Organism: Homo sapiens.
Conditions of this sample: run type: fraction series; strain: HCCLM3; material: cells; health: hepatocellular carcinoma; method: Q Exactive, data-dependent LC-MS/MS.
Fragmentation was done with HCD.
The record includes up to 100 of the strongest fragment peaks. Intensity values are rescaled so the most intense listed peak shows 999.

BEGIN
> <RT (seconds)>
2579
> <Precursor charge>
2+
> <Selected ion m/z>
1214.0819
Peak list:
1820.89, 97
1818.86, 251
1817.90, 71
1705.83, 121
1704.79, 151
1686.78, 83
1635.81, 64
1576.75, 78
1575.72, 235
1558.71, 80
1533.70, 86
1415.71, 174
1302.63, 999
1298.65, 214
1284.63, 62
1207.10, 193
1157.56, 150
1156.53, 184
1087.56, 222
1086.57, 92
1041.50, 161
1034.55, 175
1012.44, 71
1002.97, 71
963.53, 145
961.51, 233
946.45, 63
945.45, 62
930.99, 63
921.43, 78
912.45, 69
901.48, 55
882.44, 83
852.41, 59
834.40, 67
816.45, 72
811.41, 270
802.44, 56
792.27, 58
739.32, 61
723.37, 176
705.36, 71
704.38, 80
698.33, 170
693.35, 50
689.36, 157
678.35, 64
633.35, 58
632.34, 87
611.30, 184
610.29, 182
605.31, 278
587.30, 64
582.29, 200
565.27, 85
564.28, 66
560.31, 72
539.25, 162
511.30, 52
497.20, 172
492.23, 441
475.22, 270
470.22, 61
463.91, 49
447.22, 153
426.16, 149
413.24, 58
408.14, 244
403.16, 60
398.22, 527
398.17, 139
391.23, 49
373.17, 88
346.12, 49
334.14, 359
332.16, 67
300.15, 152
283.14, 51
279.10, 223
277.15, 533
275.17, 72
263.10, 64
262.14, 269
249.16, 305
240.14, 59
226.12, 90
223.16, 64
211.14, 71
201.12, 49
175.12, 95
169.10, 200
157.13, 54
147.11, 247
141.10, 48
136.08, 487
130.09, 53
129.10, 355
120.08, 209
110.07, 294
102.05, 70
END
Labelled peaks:
102.05: E immonium
120.08: F immonium
129.10: y(1)-H2O
130.09: y(1)-NH3
136.08: Y immonium
147.11: y(1)
249.16: a(2)
262.14: y(2)
277.15: b(2)
300.15: int DAL
334.14: int FDA
346.12: int TED
373.17: y(3)-H2O
403.16: int LEC(cam)
426.16: int YFD
447.22: int FDAL
492.23: y(4)
497.20: int YFDA
539.25: b(4)
582.29: a(5)
587.30: y(5)-H2O
605.31: y(5)
610.29: b(5)
698.33: int PEDKEV
704.38: y(6)
705.36: b(6)-H2O
723.37: b(6)
834.40: b(7)-H2O
852.41: b(7)
961.51: y(8)
1012.44: b(8)
1157.56: y(19)++
1284.63: y(11)-H2O
1302.63: y(11)
1415.71: y(12)
1558.71: y(13)-NH3
1576.75: b(13)-H2O
1686.78: y(14)-H2O
1704.79: y(14)
1817.90: y(15)
Rank 1: LYFDALEC(cam)LPEDKEVLTEDK (99%)
PTMs: carbamidomethylation on C8; Monoisotopic mass: 2426.1563 Da; Order taken from the database: F3-D4, P10-D12, K13-E14, T17-E18